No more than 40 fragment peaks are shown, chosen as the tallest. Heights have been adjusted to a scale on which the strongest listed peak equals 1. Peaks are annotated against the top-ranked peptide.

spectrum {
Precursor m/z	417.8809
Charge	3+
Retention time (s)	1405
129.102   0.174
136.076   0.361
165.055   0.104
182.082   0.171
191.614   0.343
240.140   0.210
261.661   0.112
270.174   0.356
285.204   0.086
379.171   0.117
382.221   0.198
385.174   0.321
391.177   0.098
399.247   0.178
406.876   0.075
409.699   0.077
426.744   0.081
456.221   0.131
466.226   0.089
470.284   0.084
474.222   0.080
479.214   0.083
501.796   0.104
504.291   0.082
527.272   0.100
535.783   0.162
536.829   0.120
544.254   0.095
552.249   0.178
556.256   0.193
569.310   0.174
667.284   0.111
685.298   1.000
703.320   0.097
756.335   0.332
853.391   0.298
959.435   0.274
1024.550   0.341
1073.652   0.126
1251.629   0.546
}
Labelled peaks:
136.076  imm. Y
182.082  y1
191.614  b3-NH3++
240.140  b4-NH3++
285.204  b2
382.221  b3-NH3
399.247  b3
426.744  b7++
527.272  b9-NH3++
535.783  b9++
556.256  y4
667.284  y5-H2O
685.298  y5
756.335  y6
853.391  y7
1251.629  precursor
Possible identities: {"RKNPAERMSY": "almost certain"}
Modified residues: none
Chemical formula: C52H86N18O16S
Calculated monoisotopic mass: 1250.6190 Da
Share of listed intensity explained: 56%
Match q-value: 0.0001
Organism: Homo sapiens
Measured neutral mass: 1250.621 Da

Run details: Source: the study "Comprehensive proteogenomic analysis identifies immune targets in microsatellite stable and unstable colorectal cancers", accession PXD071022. Biological source: Homo sapiens. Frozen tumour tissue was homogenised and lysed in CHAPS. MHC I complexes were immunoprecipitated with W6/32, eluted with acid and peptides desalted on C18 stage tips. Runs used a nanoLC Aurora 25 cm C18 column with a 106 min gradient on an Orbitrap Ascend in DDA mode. Protease treatment was omitted before the peptides were measured. Instrument for these spectra: Orbitrap Ascend.